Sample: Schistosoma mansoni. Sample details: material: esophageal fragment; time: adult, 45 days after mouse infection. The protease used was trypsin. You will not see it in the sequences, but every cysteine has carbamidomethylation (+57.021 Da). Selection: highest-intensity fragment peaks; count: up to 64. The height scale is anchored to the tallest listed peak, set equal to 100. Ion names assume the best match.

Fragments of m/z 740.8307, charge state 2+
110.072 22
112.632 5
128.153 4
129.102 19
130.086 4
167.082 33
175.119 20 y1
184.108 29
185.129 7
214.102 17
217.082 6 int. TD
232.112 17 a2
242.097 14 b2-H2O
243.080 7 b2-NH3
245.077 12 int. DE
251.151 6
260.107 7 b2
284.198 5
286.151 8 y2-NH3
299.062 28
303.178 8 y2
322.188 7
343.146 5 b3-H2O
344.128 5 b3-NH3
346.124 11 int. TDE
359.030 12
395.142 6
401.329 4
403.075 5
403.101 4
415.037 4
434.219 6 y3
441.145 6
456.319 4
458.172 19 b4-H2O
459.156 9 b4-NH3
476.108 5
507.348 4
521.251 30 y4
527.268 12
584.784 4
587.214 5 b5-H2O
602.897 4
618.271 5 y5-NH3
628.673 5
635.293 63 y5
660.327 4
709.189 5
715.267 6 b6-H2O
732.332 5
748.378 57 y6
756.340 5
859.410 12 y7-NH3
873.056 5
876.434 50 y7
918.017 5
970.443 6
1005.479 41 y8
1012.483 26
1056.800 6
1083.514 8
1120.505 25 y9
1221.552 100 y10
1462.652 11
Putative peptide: QMTDEQLNSMQR, probability 99%
Calculated monoisotopic mass: 1479.6446 Da
Precursor mass error: +1.5 ppm
Share of listed intensity explained: 61%
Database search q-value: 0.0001
Protein match: V-type proton ATPase subunit G (G4VCG8)
Observed mass: 1479.647 Da